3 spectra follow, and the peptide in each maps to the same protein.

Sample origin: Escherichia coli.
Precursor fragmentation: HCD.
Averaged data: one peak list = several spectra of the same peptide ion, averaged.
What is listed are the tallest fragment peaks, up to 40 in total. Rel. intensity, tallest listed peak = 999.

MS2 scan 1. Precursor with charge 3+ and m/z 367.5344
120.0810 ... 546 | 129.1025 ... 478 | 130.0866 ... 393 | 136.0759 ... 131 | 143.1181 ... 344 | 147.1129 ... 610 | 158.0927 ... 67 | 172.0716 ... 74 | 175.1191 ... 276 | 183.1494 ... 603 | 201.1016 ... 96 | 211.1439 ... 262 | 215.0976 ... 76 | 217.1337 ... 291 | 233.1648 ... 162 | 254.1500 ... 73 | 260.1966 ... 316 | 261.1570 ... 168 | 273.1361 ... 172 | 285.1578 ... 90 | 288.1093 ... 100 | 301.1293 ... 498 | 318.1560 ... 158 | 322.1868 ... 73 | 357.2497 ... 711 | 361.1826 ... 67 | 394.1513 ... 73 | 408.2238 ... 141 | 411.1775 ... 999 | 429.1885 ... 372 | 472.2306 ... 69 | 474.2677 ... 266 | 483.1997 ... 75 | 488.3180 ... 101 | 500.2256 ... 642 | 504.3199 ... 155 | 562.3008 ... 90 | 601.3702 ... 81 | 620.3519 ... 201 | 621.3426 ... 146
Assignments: immonium F (120.0810); y1-H2O (129.1025); y1-NH3 (130.0866); immonium Y (136.0759); y1 (147.1129); internal PL-CO (183.1494); internal PL (211.1439); b3++ (215.0976); y2 (260.1966); a2 (273.1361); b2 (301.1293); y3 (357.2497); b3-H2O (411.1775); b3 (429.1885); a4 (472.2306); b4-NH3 (483.1997); b4 (500.2256); y4 (504.3199); y5 (601.3702)
Rank 1: HYQAPFPLK [99%]

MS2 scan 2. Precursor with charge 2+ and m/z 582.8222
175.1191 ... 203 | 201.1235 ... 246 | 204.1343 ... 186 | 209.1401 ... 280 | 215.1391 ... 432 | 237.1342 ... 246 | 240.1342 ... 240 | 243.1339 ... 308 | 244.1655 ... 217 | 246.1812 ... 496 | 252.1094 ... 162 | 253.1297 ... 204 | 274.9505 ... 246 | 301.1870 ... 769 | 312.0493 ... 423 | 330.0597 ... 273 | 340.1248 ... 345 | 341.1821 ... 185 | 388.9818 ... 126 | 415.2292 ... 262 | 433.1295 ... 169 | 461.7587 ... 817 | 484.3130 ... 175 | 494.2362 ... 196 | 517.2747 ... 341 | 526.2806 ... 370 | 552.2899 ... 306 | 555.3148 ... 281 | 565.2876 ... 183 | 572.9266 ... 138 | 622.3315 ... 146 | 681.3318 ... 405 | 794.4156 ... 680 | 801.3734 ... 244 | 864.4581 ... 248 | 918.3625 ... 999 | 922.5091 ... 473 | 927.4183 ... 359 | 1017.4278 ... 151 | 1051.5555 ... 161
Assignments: y2 (204.1343); a2 (215.1391); b2 (243.1339); internal HN (252.1094); y3 (301.1870); y4 (415.2292); y8++ (461.7587); b4 (484.3130); internal LEHN (494.2362); y9-H2O++ (517.2747); y9++ (526.2806); y5 (552.2899); y6 (681.3318); y7 (794.4156); b7 (864.4581); y8 (922.5091); y9 (1051.5555)
Rank 1: IEKLEHNPGK [99%]

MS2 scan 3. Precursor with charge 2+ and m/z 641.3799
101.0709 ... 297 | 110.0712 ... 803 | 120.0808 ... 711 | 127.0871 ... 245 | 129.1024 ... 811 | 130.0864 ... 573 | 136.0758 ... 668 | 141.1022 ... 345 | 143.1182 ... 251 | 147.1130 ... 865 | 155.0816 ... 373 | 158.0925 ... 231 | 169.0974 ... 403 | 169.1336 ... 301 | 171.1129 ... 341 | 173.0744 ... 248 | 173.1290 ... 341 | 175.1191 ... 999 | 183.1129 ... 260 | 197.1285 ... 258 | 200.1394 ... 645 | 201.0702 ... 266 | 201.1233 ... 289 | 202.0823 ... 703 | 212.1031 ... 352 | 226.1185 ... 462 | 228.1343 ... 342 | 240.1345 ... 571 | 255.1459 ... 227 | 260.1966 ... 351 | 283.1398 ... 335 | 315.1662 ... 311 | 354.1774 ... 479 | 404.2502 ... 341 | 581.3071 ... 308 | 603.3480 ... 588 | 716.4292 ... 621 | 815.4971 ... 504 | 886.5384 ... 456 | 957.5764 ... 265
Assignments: immonium Q (101.0709); y1-H2O (129.1024); y1-NH3 (130.0864); a2 (143.1182); y1 (147.1130); b2 (171.1129); a3 (200.1394); internal GGP (212.1031); internal GPA (226.1185); b3 (228.1343); internal PAA (240.1345); y2 (260.1966); internal GGPA (283.1398); y4 (404.2502); y6 (603.3480); y7 (716.4292); y8 (815.4971); y9 (886.5384); y10 (957.5764)
Rank 1: IGGPAAVLAQGSIK [99%]

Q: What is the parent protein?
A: Fumarate hydratase class I, aerobic (fumA, P0AC33).

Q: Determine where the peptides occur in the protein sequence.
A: HYQAPFPLK (7-15), IEKLEHNPGK (335-344), IGGPAAVLAQGSIK (485-498).

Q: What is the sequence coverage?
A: Together they cover 33 out of 548 residues (6%).